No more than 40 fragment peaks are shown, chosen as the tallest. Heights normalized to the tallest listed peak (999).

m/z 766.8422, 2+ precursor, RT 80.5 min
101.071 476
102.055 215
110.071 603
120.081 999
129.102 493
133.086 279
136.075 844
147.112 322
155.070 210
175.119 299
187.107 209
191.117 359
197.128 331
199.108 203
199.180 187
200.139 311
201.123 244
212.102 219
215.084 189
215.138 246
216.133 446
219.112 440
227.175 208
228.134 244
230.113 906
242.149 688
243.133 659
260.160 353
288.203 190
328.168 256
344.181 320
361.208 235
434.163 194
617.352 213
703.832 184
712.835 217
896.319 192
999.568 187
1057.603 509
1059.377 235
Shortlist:
1. AFLDC(cam)C(cam)EYITQL: probable, 90%
PTMs: carbamidomethylation on C5 and carbamidomethylation on C6 | Chemical formula: C67H101N15O22S2 | Mass error: +0.7 ppm | Bonds covered: 4 of 11 | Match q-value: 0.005 | Neutral mass: 1531.670 Da
What each peak is:
  101.071 imm. Q
  102.055 imm. E
  120.081 imm. F
  136.075 imm. Y
  191.117 a2
  219.112 b2
  242.149 y2-H2O
  243.133 y2-NH3
  260.160 y2
  344.181 y3-NH3
  361.208 y3
  896.319 b7

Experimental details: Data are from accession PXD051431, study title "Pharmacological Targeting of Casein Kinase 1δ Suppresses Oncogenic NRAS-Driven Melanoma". Source species: Homo sapiens. Recorded for this sample: material: cells; treatment: bait: FLAG-S-USP46; extract: tandem affinity purification (anti-FLAG then S-protein). Digestion: trypsin. The spectra come from Q Exactive, and fragmentation was by HCD.